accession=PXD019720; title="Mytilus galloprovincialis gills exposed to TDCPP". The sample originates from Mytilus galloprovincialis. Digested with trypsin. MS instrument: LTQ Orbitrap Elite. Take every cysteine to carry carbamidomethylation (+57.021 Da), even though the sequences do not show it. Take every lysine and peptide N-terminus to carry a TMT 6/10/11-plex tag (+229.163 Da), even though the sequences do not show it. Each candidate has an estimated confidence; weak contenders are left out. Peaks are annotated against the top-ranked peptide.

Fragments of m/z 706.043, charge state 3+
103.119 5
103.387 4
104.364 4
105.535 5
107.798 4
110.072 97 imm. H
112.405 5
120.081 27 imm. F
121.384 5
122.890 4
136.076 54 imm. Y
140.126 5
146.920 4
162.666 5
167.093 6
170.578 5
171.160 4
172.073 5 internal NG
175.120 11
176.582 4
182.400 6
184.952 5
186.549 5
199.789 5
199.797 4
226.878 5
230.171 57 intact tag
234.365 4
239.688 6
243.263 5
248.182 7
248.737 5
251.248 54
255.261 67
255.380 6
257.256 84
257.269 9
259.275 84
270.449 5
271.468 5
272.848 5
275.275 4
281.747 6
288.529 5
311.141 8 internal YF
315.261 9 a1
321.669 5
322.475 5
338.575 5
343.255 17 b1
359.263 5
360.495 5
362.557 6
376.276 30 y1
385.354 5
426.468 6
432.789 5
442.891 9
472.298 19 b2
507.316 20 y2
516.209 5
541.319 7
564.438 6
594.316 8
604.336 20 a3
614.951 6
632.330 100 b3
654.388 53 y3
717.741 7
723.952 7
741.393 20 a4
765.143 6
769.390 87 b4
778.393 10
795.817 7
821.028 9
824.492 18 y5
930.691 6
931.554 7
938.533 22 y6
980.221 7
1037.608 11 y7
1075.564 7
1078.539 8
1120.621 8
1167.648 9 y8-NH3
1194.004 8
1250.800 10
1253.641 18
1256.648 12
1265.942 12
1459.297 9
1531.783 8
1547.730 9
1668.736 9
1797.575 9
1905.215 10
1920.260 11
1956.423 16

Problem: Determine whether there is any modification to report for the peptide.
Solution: No, nothing to report.

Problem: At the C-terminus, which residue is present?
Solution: That is lysine (K).

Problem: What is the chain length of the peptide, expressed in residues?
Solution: A total of 13 residues.

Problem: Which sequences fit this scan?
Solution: IECHYFVNGIFMK
Confidence: almost certain, 99%
Alternatives: none close